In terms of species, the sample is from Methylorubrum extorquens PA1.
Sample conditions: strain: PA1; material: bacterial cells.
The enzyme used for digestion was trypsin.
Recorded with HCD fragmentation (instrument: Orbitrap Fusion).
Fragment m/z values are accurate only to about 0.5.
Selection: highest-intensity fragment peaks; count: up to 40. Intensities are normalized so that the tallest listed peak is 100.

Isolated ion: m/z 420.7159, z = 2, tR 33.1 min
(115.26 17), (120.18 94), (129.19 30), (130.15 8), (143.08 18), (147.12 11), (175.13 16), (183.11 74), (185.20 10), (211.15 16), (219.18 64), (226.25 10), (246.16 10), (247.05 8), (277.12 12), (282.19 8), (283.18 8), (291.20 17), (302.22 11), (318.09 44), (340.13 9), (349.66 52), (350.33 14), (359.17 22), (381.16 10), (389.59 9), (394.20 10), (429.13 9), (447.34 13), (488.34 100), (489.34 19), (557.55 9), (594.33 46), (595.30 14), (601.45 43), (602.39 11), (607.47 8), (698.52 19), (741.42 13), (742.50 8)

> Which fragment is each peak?
147.12  y1 +K
318.09  y3 +GN
447.34  y4 +E
594.33  y5 +F
741.42  y6 +F
394.20  b3 +VFF
129.19  y1-H2O
219.18  a2
120.18  imm. F
595.30  y5 13C
742.50  y6 13C

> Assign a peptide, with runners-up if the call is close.
1. VFFEGNK, almost certain, 99%

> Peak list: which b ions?
b3.

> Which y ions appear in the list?
y1, y3, y4, y5 and y6.

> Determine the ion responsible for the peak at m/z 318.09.
m/z 318.09 is labelled y3, which refers to the last 3 residues (GNK), charge 1+.